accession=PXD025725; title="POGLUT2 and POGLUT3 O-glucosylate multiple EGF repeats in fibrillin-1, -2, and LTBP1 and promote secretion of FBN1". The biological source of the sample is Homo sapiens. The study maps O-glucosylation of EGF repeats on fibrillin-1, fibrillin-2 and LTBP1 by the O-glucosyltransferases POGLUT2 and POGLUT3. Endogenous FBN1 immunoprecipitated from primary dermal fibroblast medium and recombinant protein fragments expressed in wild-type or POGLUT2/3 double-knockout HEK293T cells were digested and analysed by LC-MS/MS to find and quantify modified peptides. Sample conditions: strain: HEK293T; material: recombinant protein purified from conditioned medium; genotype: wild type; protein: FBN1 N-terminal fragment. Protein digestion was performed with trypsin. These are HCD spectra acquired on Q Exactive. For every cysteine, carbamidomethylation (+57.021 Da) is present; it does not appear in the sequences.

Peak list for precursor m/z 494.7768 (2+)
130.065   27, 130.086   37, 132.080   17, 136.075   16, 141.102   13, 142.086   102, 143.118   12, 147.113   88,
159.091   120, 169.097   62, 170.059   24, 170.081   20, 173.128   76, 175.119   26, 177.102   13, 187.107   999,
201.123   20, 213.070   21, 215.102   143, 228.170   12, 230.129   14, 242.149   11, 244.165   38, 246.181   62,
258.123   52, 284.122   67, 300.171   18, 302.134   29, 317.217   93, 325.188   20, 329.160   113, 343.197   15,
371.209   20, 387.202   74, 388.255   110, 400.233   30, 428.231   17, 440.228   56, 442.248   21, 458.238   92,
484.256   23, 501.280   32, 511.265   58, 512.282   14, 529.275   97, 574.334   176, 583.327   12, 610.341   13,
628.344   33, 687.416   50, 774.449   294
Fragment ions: 147.113 y1 | 246.181 y2 | 317.217 y3 | 388.255 y4 | 574.334 y5 | 687.416 y6 | 774.449 y7 | 215.102 b2 | 302.134 b3 | 130.086 y1-17 | 228.170 y2-18 | 284.122 b3-18 | 187.107 a2 | 173.128 int(SL-28) | 201.123 int(SL) | 230.129 int(WA-28) | 242.149 int(AAV) | 258.123 int(WA) | 300.171 int(LW) | 329.160 int(WAA) | 371.209 int(LWA) | 387.202 int(SLW) | 428.231 int(WAAV) | 458.238 int(SLWA) | 159.091 immonium W
Call: DVSLWAAVK
Confidence: 99%
Runners-up: none in contention
PTMs: none
Elemental formula: C46H73N11O13
Precursor error: +0.1 ppm
Explained intensity: 77%
Source protein: C1GALT1-specific chaperone 1 (C1GALT1C1, Q96EU7)
Location: 79-87
Measured neutral mass: 987.539 Da